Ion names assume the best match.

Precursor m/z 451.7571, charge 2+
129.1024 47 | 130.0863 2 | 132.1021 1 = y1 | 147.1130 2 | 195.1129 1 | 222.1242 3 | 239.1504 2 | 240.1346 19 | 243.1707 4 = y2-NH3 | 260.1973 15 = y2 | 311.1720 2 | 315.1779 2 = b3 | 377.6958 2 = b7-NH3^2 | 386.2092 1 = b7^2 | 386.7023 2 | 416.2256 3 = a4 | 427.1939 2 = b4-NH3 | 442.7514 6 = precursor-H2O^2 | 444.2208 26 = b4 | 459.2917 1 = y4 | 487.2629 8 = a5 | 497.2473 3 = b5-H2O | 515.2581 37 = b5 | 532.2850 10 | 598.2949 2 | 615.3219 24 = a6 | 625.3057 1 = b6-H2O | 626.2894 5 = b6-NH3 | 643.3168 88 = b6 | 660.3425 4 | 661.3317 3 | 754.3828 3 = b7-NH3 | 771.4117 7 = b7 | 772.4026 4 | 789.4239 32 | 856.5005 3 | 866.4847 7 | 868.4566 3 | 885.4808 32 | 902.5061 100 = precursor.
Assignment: RSAEAQKL, very strong
Mods: none | Molecular formula: C37H67N13O13 | Monoisotopic mass: 901.4981 Da | Precursor error: +1.7 ppm | Backbone bonds with an ion: 5 of 7 | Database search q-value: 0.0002 | Protein match: ATP-dependent RNA helicase DDX18 (DDX18, Q9NVP1) | Observed mass: 901.500 Da | Order not shown by the fragments: R1-A3

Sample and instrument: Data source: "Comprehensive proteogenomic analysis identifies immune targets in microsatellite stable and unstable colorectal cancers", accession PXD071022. Sampled organism(s): Homo sapiens. Experimental condition: material: primary tumor tissue (colon); clinical group: colorectal adenocarcinoma; extract: HLA class I peptides (W6/32 immunoprecipitation). The peptides were not produced by a protease digestion step. The spectra were recorded on Orbitrap Ascend.